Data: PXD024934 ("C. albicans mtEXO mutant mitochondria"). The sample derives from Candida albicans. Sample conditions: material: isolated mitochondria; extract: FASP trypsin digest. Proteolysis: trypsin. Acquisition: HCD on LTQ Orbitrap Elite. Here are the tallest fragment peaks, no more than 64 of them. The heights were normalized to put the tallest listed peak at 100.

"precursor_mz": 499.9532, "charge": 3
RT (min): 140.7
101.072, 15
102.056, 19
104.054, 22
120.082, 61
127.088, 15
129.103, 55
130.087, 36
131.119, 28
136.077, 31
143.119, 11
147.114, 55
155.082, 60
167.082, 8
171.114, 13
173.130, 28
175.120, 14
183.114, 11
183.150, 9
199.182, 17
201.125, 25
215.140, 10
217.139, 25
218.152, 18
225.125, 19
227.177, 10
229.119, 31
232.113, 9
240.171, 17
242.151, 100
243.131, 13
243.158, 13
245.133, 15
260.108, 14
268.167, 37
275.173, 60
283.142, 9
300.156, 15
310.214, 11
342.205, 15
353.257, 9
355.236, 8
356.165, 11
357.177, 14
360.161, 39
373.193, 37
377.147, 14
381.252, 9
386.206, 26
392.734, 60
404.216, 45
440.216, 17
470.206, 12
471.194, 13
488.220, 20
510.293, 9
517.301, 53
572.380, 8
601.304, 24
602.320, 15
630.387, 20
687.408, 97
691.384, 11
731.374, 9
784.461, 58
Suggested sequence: IQMLDLPGIIEGAK
Certainty: 99%
Close rivals: none
PTMs: none; Elemental formula: C67H116N16O20S; Monoisotopic mass: 1496.8273 Da; Mass error: +7.0 ppm; Bonds covered: 11 of 13; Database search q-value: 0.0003; Neutral mass: 1496.838 Da; Order not fixed by the main ion series: I1-Q2, L4-D5
Marked peaks:
mz,ion
101.072,immonium Q
102.056,immonium E
104.054,immonium M
127.088,int(PG-CO)
129.103,y1-H2O+
130.087,y1-NH3+
143.119,int(GI-CO)
147.114,y1+
155.082,int(PG)
171.114,int(GI)
199.182,int(II-CO)
201.125,y2-NH3+
217.139,int(ML-CO)
218.152,y2+
225.125,b2-NH3+
227.177,int(II)
229.119,int(LD)
232.113,int(QM-CO)
242.151,b2+
245.133,int(ML)
260.108,int(QM)
268.167,int(LPG)
275.173,y3+
300.156,int(IEG)
342.205,int(LDL)
356.165,b3-NH3+
360.161,int(MLD)
373.193,b3+
381.252,int(LPGI)
386.206,y4-H2O+
392.734,y8++
404.216,y4+
488.220,int(QMLD)
510.293,int(PGIIE)
517.301,y5+
601.304,b5+
630.387,y6+
687.408,y7+
784.461,y8+